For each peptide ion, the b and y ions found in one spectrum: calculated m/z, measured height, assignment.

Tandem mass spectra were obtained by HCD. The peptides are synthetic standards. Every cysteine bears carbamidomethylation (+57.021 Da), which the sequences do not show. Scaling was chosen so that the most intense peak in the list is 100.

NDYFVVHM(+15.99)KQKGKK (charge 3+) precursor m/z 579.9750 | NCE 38
147.11, int 32.6 (y1)
230.08, int 100.0 (b2)
275.21, int 14.6 (y2)
332.23, int 34.8 (y3)
393.14, int 49.2 (b3)
432.26, int 12.9 (y7++)
500.79, int 63.1 (y8++)
550.32, int 45.5 (y9++)
588.38, int 15.4 (y5)
599.86, int 50.9 (y10++)
673.39, int 60.1 (y11++)
716.48, int 26.1 (y6)
754.92, int 29.9 (y12++)
812.44, int 10.4 (y13++)
863.51, int 21.4 (y7)
1000.57, int 23.5 (y8)
1099.64, int 9.2 (y9)
1198.71, int 3.3 (y10)

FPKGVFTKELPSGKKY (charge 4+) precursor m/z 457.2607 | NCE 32
182.08, int 22.2 (y1)
245.13, int 25.6 (b2)
248.15, int 5.0 (y4++)
265.16, int 2.6 (b5++)
310.18, int 58.9 (y2)
338.69, int 2.2 (b6++)
340.19, int 91.2 (y6++)
350.54, int 4.4 (y9+++)
373.22, int 7.1 (b3)
384.22, int 10.1 (y10+++)
389.22, int 3.2 (b7++)
396.73, int 16.0 (y7++)
415.57, int 1.5 (b11+++)
430.24, int 12.4 (b4)
433.24, int 10.3 (y11+++)
438.27, int 20.7 (y3)
453.27, int 42.0 (b8++)
461.26, int 10.5 (y8++)
485.27, int 13.7 (y13+++)
495.29, int 39.9 (y4)
517.79, int 35.8 (b9++)
525.30, int 26.9 (y9++)
527.97, int 35.2 (y14+++)
529.31, int 45.8 (b5)
548.99, int 12.0 (b15+++)
560.32, int 86.1 (y15+++)
574.33, int 63.6 (b10++)
575.83, int 24.9 (y10++)
582.32, int 64.6 (y5)
649.36, int 22.0 (y11++)
676.38, int 17.6 (b6)
679.38, int 100.0 (y6)
698.90, int 2.9 (y12++)
727.41, int 30.8 (y13++)
777.43, int 12.7 (b7)
791.45, int 12.7 (y14++)
792.46, int 18.0 (y7)
905.52, int 3.6 (b8)
921.50, int 10.2 (y8)
1049.60, int 2.9 (y9)
1147.65, int 1.8 (b10)

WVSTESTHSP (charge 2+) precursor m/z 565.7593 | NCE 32
116.07, int 11.2 (y1)
203.10, int 16.7 (y2)
286.15, int 44.0 (b2)
340.16, int 22.7 (y3)
373.19, int 2.3 (b3)
441.21, int 6.9 (y4)
528.24, int 17.8 (y5)
657.28, int 9.6 (y6)
758.33, int 12.6 (y7)
845.36, int 100.0 (y8)
944.43, int 17.6 (y9)

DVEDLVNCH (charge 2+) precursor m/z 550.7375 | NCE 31
156.08, int 49.5 (y1)
215.10, int 90.7 (b2)
265.11, int 1.3 (y4++)
316.11, int 48.7 (y2)
321.66, int 3.5 (y5++)
344.15, int 17.6 (b3)
430.15, int 100.0 (y3)
443.69, int 1.0 (y7++)
459.17, int 30.4 (b4)
529.22, int 71.4 (y4)
572.26, int 9.2 (b5)
642.30, int 41.5 (y5)
671.32, int 0.8 (b6)
757.33, int 52.8 (y6)
886.37, int 65.5 (y7)

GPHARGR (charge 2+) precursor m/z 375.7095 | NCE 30
155.08, int 32.9 (b2)
175.12, int 100.0 (y1)
230.14, int 6.7 (y4++)
232.14, int 19.1 (y2)
260.14, int 10.0 (b5++)
292.14, int 40.4 (b3)
298.67, int 61.7 (y5++)
347.20, int 45.6 (y6++)
459.28, int 32.1 (y4)
519.28, int 6.2 (b5)
576.30, int 20.1 (b6)
596.34, int 23.0 (y5)

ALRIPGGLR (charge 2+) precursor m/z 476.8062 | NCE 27
175.12, int 83.6 (y1)
185.13, int 40.8 (b2)
341.23, int 31.1 (b3)
384.75, int 9.9 (y7++)
389.75, int 7.6 (b8++)
454.31, int 24.0 (b4)
499.30, int 100.0 (y5)
608.39, int 8.7 (b6)
612.38, int 56.1 (y6)
665.41, int 32.0 (b7)
778.49, int 62.6 (b8)

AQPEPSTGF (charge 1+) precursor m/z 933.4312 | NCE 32
166.09, int 2.9 (y1)
200.10, int 13.2 (b2)
223.11, int 2.9 (y2)
297.16, int 2.1 (b3)
324.16, int 17.1 (y3)
411.19, int 11.2 (y4)
426.20, int 2.6 (b4)
508.24, int 100.0 (y5)
637.28, int 2.5 (y6)
711.33, int 1.0 (b7)
734.34, int 34.1 (y7)

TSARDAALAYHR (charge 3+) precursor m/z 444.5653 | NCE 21
175.12, int 3.4 (y1)
238.12, int 90.4 (y3++)
273.64, int 21.3 (y4++)
301.65, int 3.1 (b6++)
312.18, int 13.1 (y2)
330.18, int 23.6 (y5++)
337.17, int 13.7 (b7++)
393.71, int 15.0 (b8++)
401.22, int 3.0 (y7++)
429.23, int 12.5 (b9++)
475.24, int 56.2 (y3)
546.28, int 80.6 (y4)
572.30, int 19.0 (y10++)
602.29, int 7.0 (b6)
615.82, int 100.0 (y11++)
659.36, int 15.7 (y5)
673.33, int 77.1 (b7)
786.41, int 24.5 (b8)
857.45, int 14.5 (b9)

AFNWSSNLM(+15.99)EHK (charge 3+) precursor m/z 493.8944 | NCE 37
147.11, int 37.0 (y1)
219.11, int 71.4 (b2)
284.17, int 73.9 (y2)
333.16, int 9.8 (b3)
413.21, int 31.7 (y3)
437.71, int 18.3 (y7++)
481.22, int 9.7 (y8++)
560.25, int 51.7 (y4)
673.33, int 32.4 (y5)
787.38, int 25.4 (y6)
874.41, int 57.0 (y7)
961.44, int 100.0 (y8)

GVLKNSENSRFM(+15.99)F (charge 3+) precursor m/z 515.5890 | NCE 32
157.10, int 87.8 (b2)
166.09, int 78.5 (y1)
270.18, int 15.4 (b3)
300.18, int 1.7 (b6++)
313.12, int 16.5 (y2)
364.70, int 2.5 (b7++)
398.28, int 3.6 (b4)
409.19, int 3.5 (y6++)
460.19, int 7.7 (y3)
465.24, int 8.6 (b9++)
512.32, int 12.7 (b5)
543.29, int 46.4 (b10++)
599.35, int 27.2 (b6)
616.29, int 18.2 (y4)
616.82, int 34.0 (b11++)
638.29, int 51.6 (y10++)
690.34, int 26.8 (b12++)
694.84, int 72.5 (y11++)
703.32, int 51.8 (y5)
728.39, int 17.2 (b7)
817.37, int 100.0 (y6)
842.44, int 2.6 (b8)
929.47, int 2.0 (b9)
946.41, int 7.8 (y7)
1033.44, int 17.6 (y8)
1147.48, int 45.8 (y9)

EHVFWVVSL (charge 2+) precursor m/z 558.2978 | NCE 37
110.07, int 23.7 (immonium H)
132.10, int 82.1 (y1)
219.13, int 100.0 (y2)
267.11, int 41.4 (b2)
366.18, int 60.9 (b3)
513.25, int 29.6 (b4)
699.32, int 47.0 (b5)
798.39, int 49.8 (b6)

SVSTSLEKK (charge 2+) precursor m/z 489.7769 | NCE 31
147.11, int 19.2 (y1)
187.11, int 33.2 (b2)
274.14, int 2.0 (b3)
275.21, int 15.0 (y2)
396.73, int 13.0 (y7++)
404.25, int 3.6 (y3)
446.26, int 3.5 (y8++)
517.33, int 1.9 (y4)
604.37, int 16.4 (y5)
704.35, int 1.6 (b7)
705.41, int 11.9 (y6)
792.45, int 100.0 (y7)

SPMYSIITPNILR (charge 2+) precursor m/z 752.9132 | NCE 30
175.12, int 8.4 (y1)
185.09, int 24.2 (b2)
288.20, int 2.5 (y2)
316.13, int 28.5 (b3)
479.20, int 27.7 (b4)
566.23, int 12.6 (b5)
595.35, int 4.0 (y10++)
612.38, int 40.4 (y5)
679.31, int 8.4 (b6)
709.40, int 4.1 (y12++)
713.43, int 61.8 (y6)
792.40, int 4.2 (b7)
826.51, int 97.1 (y7)
893.44, int 1.6 (b8)
939.60, int 42.4 (y8)
1026.63, int 100.0 (y9)
1189.69, int 49.2 (y10)
1320.73, int 19.5 (y11)